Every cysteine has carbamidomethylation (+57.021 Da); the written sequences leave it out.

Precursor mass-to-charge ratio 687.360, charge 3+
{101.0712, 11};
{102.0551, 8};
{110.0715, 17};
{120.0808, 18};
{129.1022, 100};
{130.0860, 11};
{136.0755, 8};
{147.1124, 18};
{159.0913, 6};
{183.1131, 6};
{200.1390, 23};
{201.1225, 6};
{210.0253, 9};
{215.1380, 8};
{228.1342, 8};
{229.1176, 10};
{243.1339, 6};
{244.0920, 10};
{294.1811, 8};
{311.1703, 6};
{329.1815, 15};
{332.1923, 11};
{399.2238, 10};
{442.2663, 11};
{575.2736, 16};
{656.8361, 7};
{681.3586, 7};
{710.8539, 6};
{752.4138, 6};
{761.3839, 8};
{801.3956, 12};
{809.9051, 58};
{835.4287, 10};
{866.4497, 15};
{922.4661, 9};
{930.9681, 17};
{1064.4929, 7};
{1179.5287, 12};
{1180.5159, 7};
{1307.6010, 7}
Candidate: AKELPTLKDNDFINEGQK
P(correct): 0.99
Modified residues: none | Formula: C90H146N24O31 | Theoretical neutral mass: 2059.0586 Da | Intensity explained: 81% | Bond coverage: 11 of 17 | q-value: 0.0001 | Source protein: Phosphatidylinositol 5-phosphate 4-kinase type-2 alpha (PIP4K2A, P48426) | Residues: 227-244 | Taxon: Homo sapiens | Observed mass: 2059.058 Da | Order not shown by the fragments: A1-K2, L7-K8, N10-D11, F12-I13, N14-E15, G16-Q17
Peak assignments: 101.0712 -> imm Q, 102.0551 -> imm E, 120.0808 -> imm F, 129.1022 -> y(1)-H2O, 130.0860 -> y(1)-NH3, 147.1124 -> y(1), 183.1131 -> b(2)-NH3, 200.1390 -> b(2), 215.1380 -> TL internal, 228.1342 -> IN internal, 243.1339 -> EL internal, 244.0920 -> NE internal, 311.1703 -> b(3)-H2O, 329.1815 -> b(3), 332.1923 -> y(3), 442.2663 -> b(4), 575.2736 -> y(5), 681.3586 -> parent-H2O+++, 710.8539 -> y(12)++, 761.3839 -> y(13)++, 801.3956 -> y(14)-NH3++, 809.9051 -> y(14)++, 835.4287 -> y(7), 866.4497 -> y(15)++, 922.4661 -> y(16)-NH3++, 930.9681 -> y(16)++, 1064.4929 -> y(9), 1179.5287 -> y(10)

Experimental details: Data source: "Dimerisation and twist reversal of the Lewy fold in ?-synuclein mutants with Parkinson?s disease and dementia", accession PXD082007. Species: Homo sapiens. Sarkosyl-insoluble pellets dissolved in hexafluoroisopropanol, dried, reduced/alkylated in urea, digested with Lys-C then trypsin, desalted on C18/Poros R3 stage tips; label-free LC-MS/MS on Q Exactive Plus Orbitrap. Digestion of the proteins employed trypsin. Fragmentation: HCD.